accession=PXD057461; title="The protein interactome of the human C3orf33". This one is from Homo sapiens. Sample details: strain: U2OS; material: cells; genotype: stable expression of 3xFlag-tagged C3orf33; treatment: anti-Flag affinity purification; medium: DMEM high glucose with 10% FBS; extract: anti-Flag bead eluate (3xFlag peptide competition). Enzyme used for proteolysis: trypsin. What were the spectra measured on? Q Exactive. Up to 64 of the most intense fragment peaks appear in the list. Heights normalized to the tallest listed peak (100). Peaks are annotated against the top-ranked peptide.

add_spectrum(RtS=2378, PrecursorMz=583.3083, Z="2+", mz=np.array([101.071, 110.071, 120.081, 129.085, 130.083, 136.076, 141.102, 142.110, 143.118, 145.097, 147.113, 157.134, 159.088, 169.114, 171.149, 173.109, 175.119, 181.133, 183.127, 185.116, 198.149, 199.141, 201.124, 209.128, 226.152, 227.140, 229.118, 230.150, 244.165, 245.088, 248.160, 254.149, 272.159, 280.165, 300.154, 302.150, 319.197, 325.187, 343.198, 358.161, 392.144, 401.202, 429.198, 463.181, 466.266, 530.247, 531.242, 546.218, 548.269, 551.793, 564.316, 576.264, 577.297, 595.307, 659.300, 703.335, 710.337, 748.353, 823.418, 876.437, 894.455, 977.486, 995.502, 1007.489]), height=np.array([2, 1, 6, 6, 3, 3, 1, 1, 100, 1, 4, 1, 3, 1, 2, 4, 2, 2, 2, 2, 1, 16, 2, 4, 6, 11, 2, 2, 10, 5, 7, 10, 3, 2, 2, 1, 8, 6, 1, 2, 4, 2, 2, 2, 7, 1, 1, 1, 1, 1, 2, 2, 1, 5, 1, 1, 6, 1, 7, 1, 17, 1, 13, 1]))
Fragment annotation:
| m/z | ion |
|---|---|
| 147.11 | y1 |
| 248.16 | y2 |
| 319.20 | y3 |
| 466.27 | y4 |
| 595.31 | y5 |
| 710.34 | y6 |
| 823.42 | y7 |
| 894.46 | y8 |
| 995.50 | y9 |
| 272.16 | b2 |
| 343.20 | b3 |
| 230.15 | y2-18 |
| 577.30 | y5-18 |
| 876.44 | y8-18 |
| 977.49 | y9-18 |
| 254.15 | b2-18 |
| 325.19 | b3-18 |
| 143.12 | a1 |
| 244.17 | a2 |
| 201.12 | int(LD-28) |
| 229.12 | int(LD) |
| 300.15 | int(ALD) |
| 358.16 | int(LDE) |
| 392.14 | int(DEF) |
| 401.20 | int(TALD) |
| 429.20 | int(ALDE) |
| 463.18 | int(DEFA) |
| 120.08 | imm. F |
Possible sequences:
1. [+57.0215]-ITALDEFATK | 85%
PTMs: carbamidomethylation on the N-terminus | Formula: C52H84N12O18 | Mass error: -0.5 ppm | Matched intensity: 71% | Bond coverage: 9 of 9 | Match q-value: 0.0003 | Precursor neutral mass: 1164.602 Da | Residues the ladder does not order: none